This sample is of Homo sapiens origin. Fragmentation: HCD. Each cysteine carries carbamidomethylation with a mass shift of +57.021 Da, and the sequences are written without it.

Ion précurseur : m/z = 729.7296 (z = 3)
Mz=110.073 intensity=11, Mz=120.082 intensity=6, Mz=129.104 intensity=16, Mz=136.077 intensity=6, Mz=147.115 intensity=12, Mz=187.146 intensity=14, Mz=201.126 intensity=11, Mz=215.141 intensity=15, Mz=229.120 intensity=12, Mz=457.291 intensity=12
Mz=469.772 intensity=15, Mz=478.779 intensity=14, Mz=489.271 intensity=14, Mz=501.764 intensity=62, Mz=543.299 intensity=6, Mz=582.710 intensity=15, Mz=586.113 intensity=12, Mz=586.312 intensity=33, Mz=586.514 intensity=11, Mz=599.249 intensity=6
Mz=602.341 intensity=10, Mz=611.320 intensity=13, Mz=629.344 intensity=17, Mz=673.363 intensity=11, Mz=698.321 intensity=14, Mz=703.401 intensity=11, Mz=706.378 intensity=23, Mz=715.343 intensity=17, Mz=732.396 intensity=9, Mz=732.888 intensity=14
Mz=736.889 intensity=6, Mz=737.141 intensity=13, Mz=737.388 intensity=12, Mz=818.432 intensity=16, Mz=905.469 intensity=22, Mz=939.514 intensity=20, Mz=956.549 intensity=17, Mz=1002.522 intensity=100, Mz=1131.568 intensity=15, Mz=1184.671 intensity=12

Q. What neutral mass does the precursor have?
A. By the relation M = (m/z − 1.00728) × 3, M is 2186.167 Da.

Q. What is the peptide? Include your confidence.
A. LTGKTITLEVEPSDTIENVK [90%]

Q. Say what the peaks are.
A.
129.104 → y1-H2O
147.115 → y1
187.146 → a2
201.126 → int EV-CO
215.141 → b2
229.120 → int EV
489.271 → y4
501.764 → y9(2+)
703.401 → y6
736.889 → y13(2+)
818.432 → y7
905.469 → y8
1002.522 → y9
1131.568 → y10

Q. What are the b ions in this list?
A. b2.

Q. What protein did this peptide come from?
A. Ubiquitin-ribosomal protein eL40 fusion protein (UBA52, P62987), residues 8 to 27 (other genes whose proteins hold it: 3).

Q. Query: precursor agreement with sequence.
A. The calculated m/z equals 729.7300; accordingly, the error equals -0.6 ppm.